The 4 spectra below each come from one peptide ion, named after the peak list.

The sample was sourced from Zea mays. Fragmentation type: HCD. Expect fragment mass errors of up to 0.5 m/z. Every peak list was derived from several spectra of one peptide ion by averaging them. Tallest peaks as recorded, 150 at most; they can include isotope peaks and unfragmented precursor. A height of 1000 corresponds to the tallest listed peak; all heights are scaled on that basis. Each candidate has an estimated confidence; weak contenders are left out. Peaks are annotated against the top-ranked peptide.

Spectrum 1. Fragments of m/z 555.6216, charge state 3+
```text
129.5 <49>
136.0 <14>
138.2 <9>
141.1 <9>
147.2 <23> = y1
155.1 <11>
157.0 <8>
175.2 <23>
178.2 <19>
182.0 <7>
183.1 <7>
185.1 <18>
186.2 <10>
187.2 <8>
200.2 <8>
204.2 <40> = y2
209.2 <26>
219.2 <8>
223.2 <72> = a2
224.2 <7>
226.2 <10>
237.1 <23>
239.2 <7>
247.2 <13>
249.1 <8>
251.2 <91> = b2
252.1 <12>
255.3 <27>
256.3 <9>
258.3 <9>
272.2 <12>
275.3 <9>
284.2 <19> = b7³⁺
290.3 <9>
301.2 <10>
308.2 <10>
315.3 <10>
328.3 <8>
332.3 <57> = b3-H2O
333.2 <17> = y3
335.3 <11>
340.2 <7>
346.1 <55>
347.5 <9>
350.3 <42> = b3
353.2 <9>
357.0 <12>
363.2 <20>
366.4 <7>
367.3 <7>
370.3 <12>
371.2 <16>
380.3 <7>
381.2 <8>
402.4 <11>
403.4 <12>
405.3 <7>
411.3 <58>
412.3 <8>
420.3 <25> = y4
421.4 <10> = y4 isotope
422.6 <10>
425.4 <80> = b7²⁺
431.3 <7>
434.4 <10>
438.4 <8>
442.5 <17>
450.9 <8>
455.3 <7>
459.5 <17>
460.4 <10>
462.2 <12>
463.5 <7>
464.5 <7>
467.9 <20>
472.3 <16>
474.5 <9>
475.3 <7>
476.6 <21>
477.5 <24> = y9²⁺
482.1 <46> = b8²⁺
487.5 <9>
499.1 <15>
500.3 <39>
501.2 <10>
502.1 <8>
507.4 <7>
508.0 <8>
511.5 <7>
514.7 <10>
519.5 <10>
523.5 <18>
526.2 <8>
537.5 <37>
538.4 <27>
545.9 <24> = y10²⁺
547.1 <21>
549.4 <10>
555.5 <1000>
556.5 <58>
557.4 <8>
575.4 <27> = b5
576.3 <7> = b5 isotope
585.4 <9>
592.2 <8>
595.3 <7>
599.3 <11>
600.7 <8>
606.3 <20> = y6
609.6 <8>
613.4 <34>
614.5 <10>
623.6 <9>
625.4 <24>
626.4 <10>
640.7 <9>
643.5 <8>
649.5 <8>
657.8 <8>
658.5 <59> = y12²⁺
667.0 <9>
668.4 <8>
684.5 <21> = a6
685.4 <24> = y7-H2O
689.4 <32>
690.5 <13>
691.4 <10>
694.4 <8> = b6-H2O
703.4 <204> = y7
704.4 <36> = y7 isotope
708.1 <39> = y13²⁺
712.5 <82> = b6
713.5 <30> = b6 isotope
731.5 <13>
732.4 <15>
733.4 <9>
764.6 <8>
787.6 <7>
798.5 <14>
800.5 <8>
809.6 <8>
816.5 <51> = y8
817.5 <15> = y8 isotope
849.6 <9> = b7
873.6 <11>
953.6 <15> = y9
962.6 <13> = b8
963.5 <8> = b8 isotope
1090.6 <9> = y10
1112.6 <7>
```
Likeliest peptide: HLVPQHHLPGESEGK (99%)
Modified residues: none; Matched intensity: 33%

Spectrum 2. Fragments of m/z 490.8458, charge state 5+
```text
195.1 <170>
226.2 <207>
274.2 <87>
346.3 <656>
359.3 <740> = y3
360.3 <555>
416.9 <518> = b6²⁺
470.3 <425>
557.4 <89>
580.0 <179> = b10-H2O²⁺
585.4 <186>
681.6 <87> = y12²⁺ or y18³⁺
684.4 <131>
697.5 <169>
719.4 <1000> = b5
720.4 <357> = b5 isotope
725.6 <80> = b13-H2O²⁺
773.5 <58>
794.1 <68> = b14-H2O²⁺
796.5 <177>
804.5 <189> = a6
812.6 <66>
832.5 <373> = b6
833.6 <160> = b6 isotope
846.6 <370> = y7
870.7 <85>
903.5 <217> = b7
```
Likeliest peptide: HRDFYIAGESYAGHYVPQLAR (90%)
Modified residues: none; Matched intensity: 59%

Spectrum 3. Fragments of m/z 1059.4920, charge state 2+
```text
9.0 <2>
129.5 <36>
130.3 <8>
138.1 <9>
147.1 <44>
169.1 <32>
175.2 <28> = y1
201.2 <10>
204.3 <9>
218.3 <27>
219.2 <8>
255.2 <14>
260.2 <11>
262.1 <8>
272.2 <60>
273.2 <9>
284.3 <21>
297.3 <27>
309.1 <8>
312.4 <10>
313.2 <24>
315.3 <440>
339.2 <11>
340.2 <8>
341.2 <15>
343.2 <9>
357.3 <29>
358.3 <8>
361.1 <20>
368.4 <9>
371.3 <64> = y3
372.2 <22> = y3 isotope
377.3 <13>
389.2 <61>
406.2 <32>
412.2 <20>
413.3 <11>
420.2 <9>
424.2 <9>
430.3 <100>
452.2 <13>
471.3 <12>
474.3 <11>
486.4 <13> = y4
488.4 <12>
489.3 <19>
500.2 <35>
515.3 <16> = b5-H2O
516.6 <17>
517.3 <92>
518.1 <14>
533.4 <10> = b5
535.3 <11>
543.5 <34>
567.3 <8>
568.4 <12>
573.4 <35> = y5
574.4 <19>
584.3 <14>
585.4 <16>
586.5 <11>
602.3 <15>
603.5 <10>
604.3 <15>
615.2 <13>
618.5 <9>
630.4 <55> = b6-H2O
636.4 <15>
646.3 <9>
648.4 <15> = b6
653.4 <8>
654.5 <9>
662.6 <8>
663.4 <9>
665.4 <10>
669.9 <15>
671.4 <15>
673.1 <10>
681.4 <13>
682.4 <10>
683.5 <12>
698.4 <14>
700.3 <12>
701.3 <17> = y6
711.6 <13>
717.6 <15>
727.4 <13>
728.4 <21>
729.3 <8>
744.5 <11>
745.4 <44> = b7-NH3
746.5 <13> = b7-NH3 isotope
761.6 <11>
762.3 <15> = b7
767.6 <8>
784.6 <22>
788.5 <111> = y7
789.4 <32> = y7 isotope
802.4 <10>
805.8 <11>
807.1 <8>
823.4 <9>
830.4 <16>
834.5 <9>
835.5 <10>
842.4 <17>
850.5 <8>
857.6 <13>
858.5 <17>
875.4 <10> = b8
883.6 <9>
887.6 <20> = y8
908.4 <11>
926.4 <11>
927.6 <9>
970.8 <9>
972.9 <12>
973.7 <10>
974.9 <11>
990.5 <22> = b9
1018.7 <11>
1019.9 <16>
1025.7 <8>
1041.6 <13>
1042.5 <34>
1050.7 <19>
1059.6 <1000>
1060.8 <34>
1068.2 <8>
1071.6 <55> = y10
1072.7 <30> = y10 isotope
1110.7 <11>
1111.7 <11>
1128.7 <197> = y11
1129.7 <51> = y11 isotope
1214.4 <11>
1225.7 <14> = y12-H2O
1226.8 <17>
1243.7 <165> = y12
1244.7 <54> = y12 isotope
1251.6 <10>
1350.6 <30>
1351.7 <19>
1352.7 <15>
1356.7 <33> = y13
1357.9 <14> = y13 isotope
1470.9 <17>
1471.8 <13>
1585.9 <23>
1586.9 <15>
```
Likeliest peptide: IGTNM(+15.99)DNIDGPSVSQSDVPR (99%)
Modified residues: oxidation on M5; Matched intensity: 25%

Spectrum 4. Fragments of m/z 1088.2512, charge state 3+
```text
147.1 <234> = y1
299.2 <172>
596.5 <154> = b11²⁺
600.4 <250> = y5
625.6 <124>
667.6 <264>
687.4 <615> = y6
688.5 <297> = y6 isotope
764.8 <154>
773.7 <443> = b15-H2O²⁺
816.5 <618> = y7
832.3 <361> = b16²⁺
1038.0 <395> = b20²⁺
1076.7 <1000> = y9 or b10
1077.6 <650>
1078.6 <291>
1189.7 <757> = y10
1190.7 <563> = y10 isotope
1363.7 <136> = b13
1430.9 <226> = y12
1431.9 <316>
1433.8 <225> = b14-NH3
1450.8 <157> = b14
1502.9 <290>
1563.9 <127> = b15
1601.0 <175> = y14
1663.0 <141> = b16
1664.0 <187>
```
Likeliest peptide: IVC(+57.02)IHGPIADDTASLVVAQLLFLESENPLK (90%)
Modified residues: carbamidomethylation on C3; Matched intensity: 74%